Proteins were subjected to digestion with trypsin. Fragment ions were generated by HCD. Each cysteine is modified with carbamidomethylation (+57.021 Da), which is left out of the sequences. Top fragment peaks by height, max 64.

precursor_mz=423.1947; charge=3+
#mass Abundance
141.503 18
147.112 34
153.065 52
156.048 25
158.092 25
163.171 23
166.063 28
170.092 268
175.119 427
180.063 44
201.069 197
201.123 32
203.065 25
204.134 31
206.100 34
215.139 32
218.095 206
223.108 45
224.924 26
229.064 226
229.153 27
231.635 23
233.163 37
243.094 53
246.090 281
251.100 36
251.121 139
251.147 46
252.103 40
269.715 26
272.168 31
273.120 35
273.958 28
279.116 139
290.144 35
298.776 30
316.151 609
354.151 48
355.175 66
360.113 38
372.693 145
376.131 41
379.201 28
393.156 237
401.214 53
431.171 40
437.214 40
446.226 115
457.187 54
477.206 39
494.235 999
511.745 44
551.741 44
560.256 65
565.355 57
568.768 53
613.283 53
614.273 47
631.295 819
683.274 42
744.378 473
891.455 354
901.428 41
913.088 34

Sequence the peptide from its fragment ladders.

Precursor neutral mass is 1266.562 Da (m/z 423.1947, charge state 3+).

The y ladder begins at 19.018 (water plus a proton) and is read from the C-terminus:
y1 175.119: +156.101 = R
y2 290.144: +115.025 = D
y3 437.214: +147.070 = F
y4 494.235: +57.021 = G
y5 631.295: +137.060 = H
y6 744.378: +113.083 = L/I
The whole peptide (MH+) lies 523.19 above the last y ion, matching a gap that this step does not resolve

Putting the steps together: (523.19 Da)LHGFDR. This is not a full sequence. Any L could be I.

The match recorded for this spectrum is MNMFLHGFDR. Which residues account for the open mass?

- MNMF: calculated 523.192, observed 523.19
Whole peptide: calculated 1266.564 Da, measured 1266.562.

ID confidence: 99%
Interpreted peaks: 175.119 y1, 290.144 y2, 437.214 y3, 494.235 y4, 631.295 y5, 316.151 y5^2, 744.378 y6, 372.693 y6^2, 446.226 y7^2, 511.745 y8^2, 568.768 y9^2, 246.090 b2, 158.092 y1-17, 273.120 y2-17, 477.206 y4-17, 613.283 y5-18, 614.273 y5-17, 560.256 y9-17^2, 229.064 b2-17, 218.095 a2, 251.121 int MF-28, 279.116 int MF, 393.156 int NMF